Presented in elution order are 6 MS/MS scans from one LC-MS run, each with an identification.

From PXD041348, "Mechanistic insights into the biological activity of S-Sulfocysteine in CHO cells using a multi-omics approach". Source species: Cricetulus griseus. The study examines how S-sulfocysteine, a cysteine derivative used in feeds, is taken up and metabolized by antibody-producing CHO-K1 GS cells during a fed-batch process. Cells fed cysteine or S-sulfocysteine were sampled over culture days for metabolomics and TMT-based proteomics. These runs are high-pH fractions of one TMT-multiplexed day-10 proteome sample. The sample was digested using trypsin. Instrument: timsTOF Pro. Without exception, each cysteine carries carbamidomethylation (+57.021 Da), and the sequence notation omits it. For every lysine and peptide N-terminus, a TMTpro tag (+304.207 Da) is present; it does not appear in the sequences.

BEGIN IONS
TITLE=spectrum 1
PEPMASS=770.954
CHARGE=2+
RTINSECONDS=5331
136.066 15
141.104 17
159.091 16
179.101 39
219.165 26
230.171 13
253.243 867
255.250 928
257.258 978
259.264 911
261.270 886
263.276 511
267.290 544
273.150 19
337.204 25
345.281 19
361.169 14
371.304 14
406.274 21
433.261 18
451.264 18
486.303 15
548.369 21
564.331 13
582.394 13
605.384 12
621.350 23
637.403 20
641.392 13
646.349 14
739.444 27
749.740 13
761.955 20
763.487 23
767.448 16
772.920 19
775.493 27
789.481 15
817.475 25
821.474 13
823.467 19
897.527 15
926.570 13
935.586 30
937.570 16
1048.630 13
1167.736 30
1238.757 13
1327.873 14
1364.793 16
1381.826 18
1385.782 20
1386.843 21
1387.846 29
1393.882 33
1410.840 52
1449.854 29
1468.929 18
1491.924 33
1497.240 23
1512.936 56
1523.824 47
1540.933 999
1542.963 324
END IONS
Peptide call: TSAGPVSWK (90%)
Chemical formula: C58[13C]14H115N13[15N]4O19 | Calculated mass: 1539.8906 Da | Bond coverage: 5 of 8 | Taxon: Cricetulus griseus
Peaks accounted for: y2 637.40, y7 1048.63, b3 564.33, b4 621.35, b6 817.48, a6 789.48, prec-H2O^2 761.96, imm. W 159.09

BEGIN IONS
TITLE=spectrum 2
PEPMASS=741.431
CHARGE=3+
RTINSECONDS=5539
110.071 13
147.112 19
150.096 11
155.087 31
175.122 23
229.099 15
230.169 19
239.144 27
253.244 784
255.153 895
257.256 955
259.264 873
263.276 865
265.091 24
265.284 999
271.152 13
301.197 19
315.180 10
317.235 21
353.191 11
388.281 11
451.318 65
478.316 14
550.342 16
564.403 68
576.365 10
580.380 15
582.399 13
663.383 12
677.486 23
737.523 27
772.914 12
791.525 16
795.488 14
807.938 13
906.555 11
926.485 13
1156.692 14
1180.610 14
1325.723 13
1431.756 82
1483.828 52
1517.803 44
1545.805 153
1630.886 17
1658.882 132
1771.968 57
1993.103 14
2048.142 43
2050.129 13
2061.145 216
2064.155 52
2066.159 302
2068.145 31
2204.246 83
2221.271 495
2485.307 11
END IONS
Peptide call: KFASGGCDNLIK (90%)
Chemical formula: C80[13C]21H167N19[15N]6O27S | Calculated mass: 2221.2711 Da | Bond coverage: 10 of 11 | Taxon: Cricetulus griseus
Peaks accounted for: y1 451.32, y2 564.40, y3 677.49, y4 791.53, y5 906.56, y8 1180.61, b1 737.52, b3^2 478.32, b5^2 550.34, b6 1156.69, b8 1431.76, b9 1545.81, b10 1658.88, b11 1771.97, a9 1517.80, a10 1630.89

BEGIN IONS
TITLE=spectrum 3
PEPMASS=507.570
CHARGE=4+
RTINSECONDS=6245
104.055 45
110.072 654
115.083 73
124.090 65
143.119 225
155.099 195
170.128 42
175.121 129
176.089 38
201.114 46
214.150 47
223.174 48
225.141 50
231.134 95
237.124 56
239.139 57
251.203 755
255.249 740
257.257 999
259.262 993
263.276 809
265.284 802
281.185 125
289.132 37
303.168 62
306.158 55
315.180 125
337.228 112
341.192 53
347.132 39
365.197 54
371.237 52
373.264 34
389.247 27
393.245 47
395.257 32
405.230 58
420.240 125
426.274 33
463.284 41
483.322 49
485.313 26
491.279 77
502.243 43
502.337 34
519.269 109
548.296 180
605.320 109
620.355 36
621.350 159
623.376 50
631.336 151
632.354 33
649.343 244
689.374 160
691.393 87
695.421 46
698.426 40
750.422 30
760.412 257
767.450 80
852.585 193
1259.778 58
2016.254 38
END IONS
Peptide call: KDIPVVHQLLTR (90%)
Chemical formula: C80[13C]14H161N21[15N]4O23 | Calculated mass: 2026.2548 Da | Bond coverage: 5 of 11
Peaks accounted for: y1 175.12, y3 389.25, y4 502.34, y6 767.45, b3^2 483.32, y3-H2O 371.24, y4-NH3 485.31, y6-NH3 750.42, imm. H 110.07

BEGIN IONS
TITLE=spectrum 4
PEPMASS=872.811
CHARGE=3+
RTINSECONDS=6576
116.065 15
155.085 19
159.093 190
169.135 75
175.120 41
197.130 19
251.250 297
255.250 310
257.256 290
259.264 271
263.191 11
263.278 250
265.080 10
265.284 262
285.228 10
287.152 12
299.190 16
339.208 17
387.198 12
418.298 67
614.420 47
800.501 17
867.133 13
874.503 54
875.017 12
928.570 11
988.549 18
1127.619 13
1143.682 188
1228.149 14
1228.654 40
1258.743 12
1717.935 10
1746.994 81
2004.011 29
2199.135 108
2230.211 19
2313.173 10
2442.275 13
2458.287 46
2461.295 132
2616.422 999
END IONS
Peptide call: LPVWQQACADPNKIPDR (90%)
Chemical formula: C104[13C]14H188N28[15N]4O32S | Calculated mass: 2615.4139 Da | Bond coverage: 7 of 16
Peaks accounted for: y1 175.12, y3 387.20, y7 1143.68, y16 2199.14, b1 418.30, b3 614.42, b4 800.50, b5 928.57, b14 2230.21, prec-NH3^3 867.13, prec 2616.42, imm. W 159.09

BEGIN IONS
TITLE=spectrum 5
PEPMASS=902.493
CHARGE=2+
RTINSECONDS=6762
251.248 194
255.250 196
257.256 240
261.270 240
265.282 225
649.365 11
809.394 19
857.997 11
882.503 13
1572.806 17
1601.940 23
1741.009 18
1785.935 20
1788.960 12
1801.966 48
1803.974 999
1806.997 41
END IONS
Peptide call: CALCIGGMSVK (90%)
Chemical formula: C64[13C]14H136N16[15N]4O21S3 | Calculated mass: 1802.9702 Da | Bond coverage: 3 of 10
Peaks accounted for: y6 882.50, b3 649.37, b4 809.39, prec 1803.97

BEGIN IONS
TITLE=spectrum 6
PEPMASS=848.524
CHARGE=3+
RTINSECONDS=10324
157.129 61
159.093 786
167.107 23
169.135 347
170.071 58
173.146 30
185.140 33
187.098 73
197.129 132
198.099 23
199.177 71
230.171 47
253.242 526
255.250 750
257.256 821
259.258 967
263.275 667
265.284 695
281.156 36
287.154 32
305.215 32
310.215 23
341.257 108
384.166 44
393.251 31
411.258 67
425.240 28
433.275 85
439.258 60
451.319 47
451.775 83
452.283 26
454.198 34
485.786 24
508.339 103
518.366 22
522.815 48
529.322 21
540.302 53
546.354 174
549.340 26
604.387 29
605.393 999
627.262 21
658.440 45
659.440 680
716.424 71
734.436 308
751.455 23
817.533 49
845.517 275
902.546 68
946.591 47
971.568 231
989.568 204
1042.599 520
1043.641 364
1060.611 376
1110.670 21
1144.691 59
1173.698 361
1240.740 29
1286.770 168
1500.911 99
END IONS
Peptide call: QLLWGSALLITPVLEPGK (99%)
Chemical formula: C108[13C]14H201N23[15N]4O30 | Calculated mass: 2542.5384 Da | Bond coverage: 16 of 17
Peaks accounted for: y1 451.32, y2 508.34, y3 605.39, y4 734.44, y6 946.59, y7 1043.64, y8 1144.69, b1 433.28, b2 546.35, b3 659.44, b4 845.52, b5 902.55, b6 989.57, b7 1060.61, b8 1173.70, b9 1286.77, b11 1500.91, y4-H2O 716.42, y9-NH3 1240.74, b2-NH3 529.32, b6-H2O 971.57, b7-H2O 1042.60, a2 518.37, internal PV-CO 169.14, internal PV 197.13, internal PVL 310.22, internal ITPV 411.26, internal PVLE 439.26, imm. W 159.09, cleaved tag 305.22